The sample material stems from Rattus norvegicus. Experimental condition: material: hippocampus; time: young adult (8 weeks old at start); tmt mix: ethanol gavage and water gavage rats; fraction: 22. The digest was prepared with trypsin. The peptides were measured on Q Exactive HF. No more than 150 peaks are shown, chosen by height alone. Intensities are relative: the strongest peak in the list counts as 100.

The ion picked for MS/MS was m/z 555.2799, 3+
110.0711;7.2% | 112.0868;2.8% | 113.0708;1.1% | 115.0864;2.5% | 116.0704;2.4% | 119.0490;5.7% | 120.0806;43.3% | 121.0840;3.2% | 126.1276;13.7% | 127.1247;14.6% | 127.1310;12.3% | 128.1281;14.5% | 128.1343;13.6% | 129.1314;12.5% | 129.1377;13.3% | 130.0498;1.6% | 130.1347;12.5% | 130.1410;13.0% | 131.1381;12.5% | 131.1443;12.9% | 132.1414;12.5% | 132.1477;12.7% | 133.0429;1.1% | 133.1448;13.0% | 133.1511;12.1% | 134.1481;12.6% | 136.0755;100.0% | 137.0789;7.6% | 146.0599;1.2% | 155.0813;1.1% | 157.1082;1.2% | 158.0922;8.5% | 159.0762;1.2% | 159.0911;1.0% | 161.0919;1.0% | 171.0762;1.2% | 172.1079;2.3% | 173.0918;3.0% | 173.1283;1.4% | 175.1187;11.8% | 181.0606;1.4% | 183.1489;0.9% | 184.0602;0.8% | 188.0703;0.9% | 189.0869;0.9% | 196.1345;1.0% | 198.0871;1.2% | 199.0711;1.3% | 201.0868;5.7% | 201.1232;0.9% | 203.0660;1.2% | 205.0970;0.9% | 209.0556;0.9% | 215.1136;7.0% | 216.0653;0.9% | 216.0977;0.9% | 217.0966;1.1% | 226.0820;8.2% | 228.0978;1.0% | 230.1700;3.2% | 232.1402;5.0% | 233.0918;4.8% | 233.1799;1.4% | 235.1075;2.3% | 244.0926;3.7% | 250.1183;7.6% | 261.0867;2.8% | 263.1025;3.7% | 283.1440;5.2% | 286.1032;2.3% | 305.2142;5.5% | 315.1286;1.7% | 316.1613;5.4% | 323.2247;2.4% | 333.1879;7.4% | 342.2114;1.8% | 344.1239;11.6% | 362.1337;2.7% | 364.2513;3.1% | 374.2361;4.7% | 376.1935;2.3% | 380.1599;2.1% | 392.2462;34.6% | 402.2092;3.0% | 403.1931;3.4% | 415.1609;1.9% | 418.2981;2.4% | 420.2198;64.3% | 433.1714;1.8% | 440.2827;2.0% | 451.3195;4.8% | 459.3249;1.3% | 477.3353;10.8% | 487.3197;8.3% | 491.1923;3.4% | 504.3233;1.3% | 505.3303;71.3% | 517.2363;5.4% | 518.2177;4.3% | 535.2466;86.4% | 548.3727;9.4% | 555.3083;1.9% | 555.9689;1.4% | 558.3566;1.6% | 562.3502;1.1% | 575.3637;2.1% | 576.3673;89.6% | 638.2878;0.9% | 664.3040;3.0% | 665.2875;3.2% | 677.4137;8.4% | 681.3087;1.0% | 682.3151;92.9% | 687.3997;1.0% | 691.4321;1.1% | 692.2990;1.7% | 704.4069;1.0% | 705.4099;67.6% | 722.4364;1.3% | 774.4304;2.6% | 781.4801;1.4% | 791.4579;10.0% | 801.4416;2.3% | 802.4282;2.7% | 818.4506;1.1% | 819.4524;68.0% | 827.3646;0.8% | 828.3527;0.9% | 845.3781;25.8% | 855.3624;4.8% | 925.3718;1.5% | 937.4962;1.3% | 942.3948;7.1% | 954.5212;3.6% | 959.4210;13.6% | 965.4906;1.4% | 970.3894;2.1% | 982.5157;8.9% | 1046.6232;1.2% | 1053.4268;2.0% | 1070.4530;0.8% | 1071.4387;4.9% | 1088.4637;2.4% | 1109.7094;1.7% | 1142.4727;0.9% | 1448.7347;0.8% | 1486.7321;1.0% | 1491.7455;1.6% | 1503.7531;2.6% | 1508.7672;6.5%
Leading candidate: (+304.21)-SLAENYFDSTGR
Estimated probability: 99%
Modifications: a TMTpro tag on the N-terminus; Error: +0.3 ppm; Cleavages seen: 11 of 11; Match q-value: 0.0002
Peaks accounted for: 136.0755 imm Y; 682.3151 y6; 576.3673 b3; 535.2466 y5; 505.3303 b2; 819.4524 b5; 705.4099 b4; 420.2198 y4; 120.0806 imm F; 392.2462 b1; 845.3781 y7; 127.1247 reporter ion; 128.1281 reporter ion; 126.1276 reporter ion; 128.1343 reporter ion; 959.4210 y8; 129.1377 reporter ion; 130.1410 reporter ion; 133.1448 reporter ion; 131.1443 reporter ion; 132.1477 reporter ion; 134.1481 reporter ion; 130.1347 reporter ion; 132.1414 reporter ion; 131.1381 reporter ion; 129.1314 reporter ion; 127.1310 reporter ion; 133.1511 reporter ion; 175.1187 y1; 477.3353 a2; 791.4579 a5; 548.3727 a3; 982.5157 b6; 158.0922 y1-NH3; 677.4137 a4; 487.3197 b2-H2O; 226.0820 internal EN-H2O; 137.0789 imm Y isotope; 333.1879 y3; 942.3948 y8-NH3; 215.1136 y2-NH3; 201.0868 internal AE; 305.2142 cleaved tag; 517.2363 y5-H2O; 316.1613 y3-NH3; 232.1402 y2; 1071.4387 y9-NH3; 518.2177 y5-NH3; 244.0926 internal EN; 263.1025 internal FD; 954.5212 a6; 403.1931 y4-NH3; 121.0840 imm F isotope; 665.2875 y6-NH3; 364.2513 a1; 664.3040 y6-H2O; 402.2092 y4-H2O; 173.0918 internal AE-CO; 112.0868 imm R-NH3; 802.4282 b5-NH3; 1088.4637 y9; 801.4416 b5-H2O; 235.1075 internal FD-CO; 315.1286 internal AEN; 558.3566 b3-H2O; 965.4906 b6-NH3; 171.0762 internal ST-H2O; 157.1082 y1-H2O; 203.0660 internal DS; 159.0762 internal TG; 687.3997 b4-H2O; 161.0919 internal ST-CO; 1142.4727 y10-NH3; 189.0869 internal ST; 828.3527 y7-NH3; 216.0977 internal EN-CO; 1070.4530 y9-H2O; 827.3646 y7-H2O